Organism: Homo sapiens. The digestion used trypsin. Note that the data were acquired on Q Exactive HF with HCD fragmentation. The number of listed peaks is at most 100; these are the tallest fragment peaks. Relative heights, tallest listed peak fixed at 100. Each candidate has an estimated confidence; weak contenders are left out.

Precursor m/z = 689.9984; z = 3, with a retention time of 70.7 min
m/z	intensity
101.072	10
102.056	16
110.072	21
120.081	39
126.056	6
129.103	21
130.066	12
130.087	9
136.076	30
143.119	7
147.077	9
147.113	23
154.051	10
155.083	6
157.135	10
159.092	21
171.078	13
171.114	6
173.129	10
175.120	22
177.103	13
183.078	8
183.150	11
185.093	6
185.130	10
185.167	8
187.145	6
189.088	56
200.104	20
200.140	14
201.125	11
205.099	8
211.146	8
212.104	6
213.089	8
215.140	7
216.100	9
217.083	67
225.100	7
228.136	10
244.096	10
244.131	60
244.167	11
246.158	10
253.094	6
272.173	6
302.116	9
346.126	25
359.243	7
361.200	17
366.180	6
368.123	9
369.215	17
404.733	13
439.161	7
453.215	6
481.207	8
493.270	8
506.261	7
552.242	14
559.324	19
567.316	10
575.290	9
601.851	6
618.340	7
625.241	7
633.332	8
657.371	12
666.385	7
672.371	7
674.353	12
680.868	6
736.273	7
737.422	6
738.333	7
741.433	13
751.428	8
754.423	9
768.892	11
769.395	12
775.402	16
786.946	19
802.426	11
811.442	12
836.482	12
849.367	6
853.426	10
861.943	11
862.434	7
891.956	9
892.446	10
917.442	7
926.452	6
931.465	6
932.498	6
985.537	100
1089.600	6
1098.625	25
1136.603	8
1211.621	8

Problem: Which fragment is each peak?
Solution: 175.120 -> y1 +R; 246.158 -> y2 +A; 359.243 -> y3 +L; 559.324 -> y5 +AE; 674.353 -> y6 +D; 775.402 -> y7 +T; 985.537 -> y9 +PL; 493.270 -> y9²⁺; 1098.625 -> y10 +L; 618.340 -> y11²⁺ +H; 768.892 -> y14²⁺ +ADN[Deamidated]; 926.452 -> y16²⁺ +EW; 217.083 -> b2 +SE; 346.126 -> b3 +E; 853.426 -> y15-NH3²⁺; 917.442 -> y16-H2O²⁺; 189.088 -> a2; 366.180 -> internal-N[Deamidated]HL; 368.123 -> internal-DN[Deamidated]H; 439.161 -> internal-ADN[Deamidated]H; 481.207 -> internal-DN[Deamidated]HL; 102.056 -> E immonium; 110.072 -> H immonium; 159.092 -> W immonium; 769.395 -> y14²⁺+i

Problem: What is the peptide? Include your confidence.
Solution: SEEWADN[Deamidated]HLPLTDAELAR - 0.95